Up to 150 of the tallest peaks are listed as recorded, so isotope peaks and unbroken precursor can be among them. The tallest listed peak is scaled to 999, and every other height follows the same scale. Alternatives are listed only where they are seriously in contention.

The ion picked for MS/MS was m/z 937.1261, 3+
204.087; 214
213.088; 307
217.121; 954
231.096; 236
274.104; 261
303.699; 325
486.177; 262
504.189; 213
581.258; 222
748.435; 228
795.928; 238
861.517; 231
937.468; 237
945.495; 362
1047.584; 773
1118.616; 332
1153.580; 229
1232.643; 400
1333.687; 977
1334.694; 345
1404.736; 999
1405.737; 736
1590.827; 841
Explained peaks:
mz,ion
748.435,y7
861.517,y8 +I
1047.584,y10 +GQ[Deamidated]
1118.616,y11 +A
1232.643,y12 +N
1333.687,y13 +T
1404.736,y14 +A
1590.827,y16 +SV
795.928,y16²⁺
945.495,y19²⁺ +ADI
1153.580,y23²⁺
274.104,b3 +SGE
504.189,b5 +TE
486.177,b5-H2O
213.088,internal ET-H2O
231.096,internal ET
1334.694,y13 M+1
1405.737,y14 M+1
ID: SGETEDSTIADISVATNAGQ[Deamidated]IKTGSLSR (prob. 0.85)
Elemental formula: C114H193N33O49
Theoretical neutral mass: 2808.3625 Da
Cleavages seen: 11 of 27
Protein match: Enolase (eno, Q8DTS9)
Taxon: Streptococcus mutans
Observed mass: 2808.356 Da

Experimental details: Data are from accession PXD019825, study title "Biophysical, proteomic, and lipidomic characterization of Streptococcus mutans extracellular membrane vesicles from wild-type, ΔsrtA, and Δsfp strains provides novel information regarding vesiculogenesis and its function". The sample was obtained from Streptococcus mutans serotype C. The digesting enzyme was trypsin. The data come from Q Exactive HF.